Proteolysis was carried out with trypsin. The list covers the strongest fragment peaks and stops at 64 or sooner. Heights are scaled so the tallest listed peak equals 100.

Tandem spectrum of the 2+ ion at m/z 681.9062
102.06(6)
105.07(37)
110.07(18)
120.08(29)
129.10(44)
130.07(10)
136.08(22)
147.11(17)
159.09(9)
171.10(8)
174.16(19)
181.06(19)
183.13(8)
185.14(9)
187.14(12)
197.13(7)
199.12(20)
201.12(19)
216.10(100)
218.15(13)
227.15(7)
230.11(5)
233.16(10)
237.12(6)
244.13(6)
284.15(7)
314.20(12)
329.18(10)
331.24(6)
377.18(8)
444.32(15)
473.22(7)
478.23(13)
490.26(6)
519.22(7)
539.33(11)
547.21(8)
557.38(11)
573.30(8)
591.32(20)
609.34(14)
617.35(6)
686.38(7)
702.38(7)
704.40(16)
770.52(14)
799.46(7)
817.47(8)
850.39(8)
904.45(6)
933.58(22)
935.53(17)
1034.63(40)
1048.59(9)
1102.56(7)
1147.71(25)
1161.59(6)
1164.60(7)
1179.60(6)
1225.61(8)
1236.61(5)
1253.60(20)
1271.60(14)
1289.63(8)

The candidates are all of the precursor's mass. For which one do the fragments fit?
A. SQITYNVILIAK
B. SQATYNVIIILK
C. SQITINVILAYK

Answer: A, SQITYNVILIAK.

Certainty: firm, 99%
What each peak is: immonium Y (136.08); y1 (147.11); y2-NH3 (201.12); b2 (216.10); y2 (218.15); b3 (329.18); y3 (331.24); internal YNV (377.18); y4 (444.32); internal TYNV (478.23); internal YNVI (490.26); y7 (770.52); y8 (933.58); y9 (1034.63); y10 (1147.71)